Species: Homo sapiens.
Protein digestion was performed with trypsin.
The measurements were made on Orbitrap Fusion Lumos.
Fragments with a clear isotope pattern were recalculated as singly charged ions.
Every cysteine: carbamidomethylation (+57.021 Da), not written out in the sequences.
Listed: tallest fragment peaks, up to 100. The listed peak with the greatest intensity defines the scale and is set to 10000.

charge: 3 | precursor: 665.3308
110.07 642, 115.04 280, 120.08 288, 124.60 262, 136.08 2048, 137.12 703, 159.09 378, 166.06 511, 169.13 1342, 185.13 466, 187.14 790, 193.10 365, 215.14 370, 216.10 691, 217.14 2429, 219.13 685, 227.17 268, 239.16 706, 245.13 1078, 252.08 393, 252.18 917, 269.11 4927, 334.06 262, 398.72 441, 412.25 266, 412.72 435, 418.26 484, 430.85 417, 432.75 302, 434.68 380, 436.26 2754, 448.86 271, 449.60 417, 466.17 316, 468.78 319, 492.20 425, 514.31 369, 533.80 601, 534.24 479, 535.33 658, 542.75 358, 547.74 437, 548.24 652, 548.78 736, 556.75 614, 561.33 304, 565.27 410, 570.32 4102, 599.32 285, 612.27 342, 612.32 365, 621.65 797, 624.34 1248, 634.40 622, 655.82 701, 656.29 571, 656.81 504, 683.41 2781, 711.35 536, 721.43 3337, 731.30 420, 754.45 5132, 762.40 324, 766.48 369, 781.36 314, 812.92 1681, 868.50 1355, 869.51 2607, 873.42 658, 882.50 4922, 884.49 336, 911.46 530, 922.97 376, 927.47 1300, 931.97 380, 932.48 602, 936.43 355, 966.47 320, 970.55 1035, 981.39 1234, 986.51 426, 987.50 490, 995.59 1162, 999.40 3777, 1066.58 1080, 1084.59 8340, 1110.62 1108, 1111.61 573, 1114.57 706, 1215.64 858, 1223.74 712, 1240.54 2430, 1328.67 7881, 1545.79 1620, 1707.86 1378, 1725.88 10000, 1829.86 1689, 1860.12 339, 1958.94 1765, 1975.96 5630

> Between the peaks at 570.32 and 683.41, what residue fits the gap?
Subtraction gives 113.09, which matches the residue mass of leucine or isoleucine (L/I) (113.08).

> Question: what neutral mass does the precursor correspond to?
The m/z less the proton mass (1.00728), all multiplied by 3, is 1992.971 Da.

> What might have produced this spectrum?
MHTTFEHDIQALGTQVR[Label:13C(6)15N(4)]
Estimated confidence: 0.99

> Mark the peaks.
imm H 110.07, imm F 120.08, y1 185.13, b2 269.11, y3 412.25, y8-H2O^2+ 432.75, b9-H2O^2+ 547.74, b9^2+ 556.75, y5 570.32, y16^3+ 621.65, y11^2+ 624.34, b11^2+ 656.29, y6 683.41, y7 754.45, y13^2+ 762.40, y14^2+ 812.92, y8 882.50, y16-H2O^2+ 922.97, y16^2+ 931.97, b8-H2O 981.39, y9 995.59, b8 999.40, y10 1110.62, b10 1240.54, y15-H2O 1707.86, y15 1725.88